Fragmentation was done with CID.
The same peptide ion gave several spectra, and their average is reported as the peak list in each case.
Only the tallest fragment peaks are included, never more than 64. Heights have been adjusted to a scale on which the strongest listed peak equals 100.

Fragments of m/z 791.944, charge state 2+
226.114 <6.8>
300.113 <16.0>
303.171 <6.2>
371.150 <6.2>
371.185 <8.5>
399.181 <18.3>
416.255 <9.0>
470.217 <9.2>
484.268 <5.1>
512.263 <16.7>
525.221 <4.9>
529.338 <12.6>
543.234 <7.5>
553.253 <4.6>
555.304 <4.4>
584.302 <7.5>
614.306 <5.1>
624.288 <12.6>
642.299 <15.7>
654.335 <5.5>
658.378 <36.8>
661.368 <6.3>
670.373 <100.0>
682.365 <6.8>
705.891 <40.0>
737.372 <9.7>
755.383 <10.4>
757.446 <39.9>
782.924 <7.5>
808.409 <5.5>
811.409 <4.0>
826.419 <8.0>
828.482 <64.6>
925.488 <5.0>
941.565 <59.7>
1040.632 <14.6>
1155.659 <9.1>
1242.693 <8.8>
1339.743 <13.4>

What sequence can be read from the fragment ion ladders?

The 2+ precursor ion, m/z 791.944, has neutral mass 1581.873 Da.

For the y series, read from the C-terminus and start from water plus a proton (19.018):
y2 303.171: +284.153 = a mass that would fit Q + R
y3 416.255: +113.084 = L/I
y4 529.338: +113.083 = L/I
y5 658.378: +129.040 = E
y6 757.446: +99.068 = V
y7 828.482: +71.036 = A
y8 941.565: +113.083 = L/I
y9 1040.632: +99.067 = V
y10 1155.659: +115.027 = D
y11 1242.693: +87.034 = S
y12 1339.743: +97.050 = P
MH+ minus the last y ion: 243.14 = a mass that would fit D + K, or R + S

Take a proton (1.007) as the start and read the b series from the N-terminus:
b? 543.234: +542.227 = an unresolved gap
b? 642.299: +99.065 = V
b? 755.383: +113.084 = L/I
b? 826.419: +71.036 = A
b? 925.488: +99.069 = V

From these steps alone: <243.14>PSDVLAVELL<284.153>. L stands for leucine or isoleucine, which have the same mass.

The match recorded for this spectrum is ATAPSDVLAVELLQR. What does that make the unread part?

ATA accounts for the 243.14 gap (calc. 243.122).
QR accounts for the 284.153 gap (calc. 284.160).
Its calculated mass is 1581.873 Da, and the precursor gives 1581.873.

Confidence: 99%
Explained peaks: 226.114 is b3-H2O; 300.113 is int PSD; 303.171 is y2; 371.150 is int APSD; 399.181 is int PSDV; 416.255 is y3; 484.268 is int ELLQ; 512.263 is int PSDVL; 525.221 is b6-H2O; 529.338 is y4; 543.234 is b6; 614.306 is a7; 624.288 is b7-H2O; 642.299 is b7; 658.378 is y5; 661.368 is y12-H2O++; 670.373 is y12++; 705.891 is y13++; 737.372 is b8-H2O; 755.383 is b8; 757.446 is y6; 782.924 is precursor-H2O++; 808.409 is b9-H2O; 826.419 is b9; 828.482 is y7; 925.488 is b10; 941.565 is y8; 1040.632 is y9; 1155.659 is y10; 1242.693 is y11; 1339.743 is y12